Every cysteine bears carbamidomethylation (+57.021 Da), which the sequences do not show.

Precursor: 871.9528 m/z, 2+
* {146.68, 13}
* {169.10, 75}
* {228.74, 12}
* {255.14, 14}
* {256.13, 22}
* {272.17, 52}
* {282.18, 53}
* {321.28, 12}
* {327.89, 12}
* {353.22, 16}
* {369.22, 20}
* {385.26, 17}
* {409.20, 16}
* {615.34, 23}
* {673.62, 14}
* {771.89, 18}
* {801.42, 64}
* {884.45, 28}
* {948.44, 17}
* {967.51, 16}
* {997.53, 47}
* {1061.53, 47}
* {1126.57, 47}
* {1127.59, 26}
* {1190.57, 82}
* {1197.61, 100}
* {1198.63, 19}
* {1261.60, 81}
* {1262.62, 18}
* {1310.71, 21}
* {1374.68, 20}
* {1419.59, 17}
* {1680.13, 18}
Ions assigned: y2 272.17 | y3 385.26 | y5 615.34 | y7 801.42 | y8 948.44 | y9 1061.53 | y10 1190.57 | y11 1261.60 | y12 1374.68 | y14(2+) 771.89 | b4 369.22 | y2-NH3 255.14 | y9-CH4SO 997.53 | y10-CH4SO 1126.57 | y11-CH4SO 1197.61 | int. PA 169.10 | int. SPA 256.13 | int. PAL 282.18 | int. PALA 353.22
Candidates:
1. LSPALAELM(ox)GETELPR (99%)
Mass error: -0.6 ppm
Share of listed intensity explained: 77%
Cleavages seen: 10 of 15
Stretches of unproven order: L1-S2, P3-A4, G10-E11, T12-E13, P15-R16

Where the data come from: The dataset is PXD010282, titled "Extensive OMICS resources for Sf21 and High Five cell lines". Species listed for the study: Spodoptera frugiperda and Trichoplusia ni. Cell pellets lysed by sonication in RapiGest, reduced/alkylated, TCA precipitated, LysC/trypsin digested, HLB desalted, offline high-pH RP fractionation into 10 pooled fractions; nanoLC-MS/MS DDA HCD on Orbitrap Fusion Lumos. Protein cleavage by trypsin. Multiply charged fragments may be listed at their singly charged m/z, since the data were charge-deconvoluted.